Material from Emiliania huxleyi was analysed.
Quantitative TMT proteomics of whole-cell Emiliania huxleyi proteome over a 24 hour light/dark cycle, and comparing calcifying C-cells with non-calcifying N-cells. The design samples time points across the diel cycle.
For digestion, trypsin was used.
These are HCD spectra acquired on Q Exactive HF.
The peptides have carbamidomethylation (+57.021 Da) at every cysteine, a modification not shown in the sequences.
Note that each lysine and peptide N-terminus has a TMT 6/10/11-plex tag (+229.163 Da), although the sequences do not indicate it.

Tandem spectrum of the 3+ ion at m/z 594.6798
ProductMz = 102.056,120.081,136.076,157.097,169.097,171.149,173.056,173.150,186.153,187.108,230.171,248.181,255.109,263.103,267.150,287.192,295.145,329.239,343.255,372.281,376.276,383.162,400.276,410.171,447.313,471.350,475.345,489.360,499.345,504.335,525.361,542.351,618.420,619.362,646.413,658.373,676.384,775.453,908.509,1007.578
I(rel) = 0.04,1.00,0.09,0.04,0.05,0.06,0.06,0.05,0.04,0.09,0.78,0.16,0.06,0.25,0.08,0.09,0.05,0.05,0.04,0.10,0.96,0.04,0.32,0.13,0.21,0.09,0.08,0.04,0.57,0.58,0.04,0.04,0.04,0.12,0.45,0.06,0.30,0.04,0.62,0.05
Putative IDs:
#1 GLVFFDVVGDGAK | almost certain
Mods: only the fixed ones
Elemental formula: C78[13C]8H134N16[15N]2O22
Theoretical neutral mass: 1781.0129 Da
Intensity explained: 88%
Order taken from the database: F5-D6
Marked peaks: 120.081: imm(F), 157.097: int. VG, 173.056: int. GD, 230.171: intact tag, 263.103: int. FD, 267.150: int. FF-CO, 287.192: b1, 295.145: int. FF, 372.281: a2, 376.276: y1, 400.276: b2, 410.171: int. FFD, 447.313: y2, 471.350: a3, 499.345: b3, 504.335: y3, 618.420: a4, 619.362: y4, 646.413: b4, 658.373: y5-H2O, 676.384: y5, 775.453: y6, 908.509: b6, 1007.578: b7